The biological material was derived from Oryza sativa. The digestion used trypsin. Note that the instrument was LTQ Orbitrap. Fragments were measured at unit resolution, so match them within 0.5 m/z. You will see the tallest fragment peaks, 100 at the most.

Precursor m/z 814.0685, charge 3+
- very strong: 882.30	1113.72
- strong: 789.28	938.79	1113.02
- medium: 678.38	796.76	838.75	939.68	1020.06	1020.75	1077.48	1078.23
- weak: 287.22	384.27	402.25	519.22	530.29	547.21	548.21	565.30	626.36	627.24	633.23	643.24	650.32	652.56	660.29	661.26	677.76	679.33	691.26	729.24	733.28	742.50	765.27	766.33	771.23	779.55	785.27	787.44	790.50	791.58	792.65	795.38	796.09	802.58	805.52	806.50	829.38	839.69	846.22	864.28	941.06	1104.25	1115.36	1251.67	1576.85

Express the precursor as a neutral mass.
The m/z less the proton mass (1.00728), all multiplied by 3, is 2439.184 Da.

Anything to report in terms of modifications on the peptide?
No, there is none to report.

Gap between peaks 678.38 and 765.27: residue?
The observed gap, 86.89, agrees with the residue mass of serine (S), 87.03.

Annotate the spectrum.
- 1251.67: y10
- 1576.85: y13
- 789.28: y13^2
- 838.75: y14^2
- 882.30: y15^2
- 938.79: y16^2
- 1020.06: y17^2
- 1077.48: y18^2
- 1113.02: y19^2
- 565.30: b5
- 678.38: b6
- 765.27: b7
- 1104.25: y19-18^2
- 547.21: b5-18
- 660.29: b6-18
- 548.21: b5-18 13C
- 679.33: b6 13C
- 766.33: b7 13C

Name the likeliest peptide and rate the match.
SQADYISVPVEGPYKPAHYRY
Probability correct: 99%
Alternative assignments: nothing close

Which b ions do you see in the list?
b5, b6 and b7.

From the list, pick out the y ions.
y10, y13, y14, y15, y16, y17, y18 and y19.

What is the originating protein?
Adenosylhomocysteinase (Os11g0455500, Q0ISV7), residues 495 to 515; it is shared, with other genes numbering 2.

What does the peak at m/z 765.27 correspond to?
The peak at m/z 765.27 is assigned to b7, which represents the first 7 residues (SQADYIS), charge 1+.